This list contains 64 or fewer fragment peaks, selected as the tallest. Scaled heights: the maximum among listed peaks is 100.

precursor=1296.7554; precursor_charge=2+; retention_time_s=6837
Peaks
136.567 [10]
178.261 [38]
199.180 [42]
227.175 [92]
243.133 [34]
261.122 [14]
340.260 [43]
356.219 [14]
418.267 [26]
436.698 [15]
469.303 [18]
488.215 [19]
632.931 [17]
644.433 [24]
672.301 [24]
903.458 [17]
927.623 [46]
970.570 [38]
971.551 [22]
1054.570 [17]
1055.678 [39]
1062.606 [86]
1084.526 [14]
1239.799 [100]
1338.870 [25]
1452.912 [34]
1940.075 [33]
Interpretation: IILEPSPFNENVALQGLLLLSAIK, probability 90%
Modifications: none; Molecular formula: C121H202N28O34; Precursor error: +0.9 ppm; Bonds covered: 11 of 23; Observed mass: 2591.496 Da; Residues the ladder does not order: P5-S6, P7-E10, A13-L14, G16-L18, S21-K24
What each peak is: a2 at 199.18, b2 at 227.18, internal-LE at 243.13, b3 at 340.26, internal-ILE at 356.22, y4 at 418.27, b4 at 469.30, internal-PFNE at 488.22, y6 at 644.43, internal-PSPFNE at 672.30, y9 at 927.62, y18++ at 970.57, y10 at 1055.68, y20++ at 1062.61, y12 at 1239.80, y13 at 1338.87, y14 at 1452.91

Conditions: Enzymatic digestion was performed using trypsin. Fragmentation technique: HCD.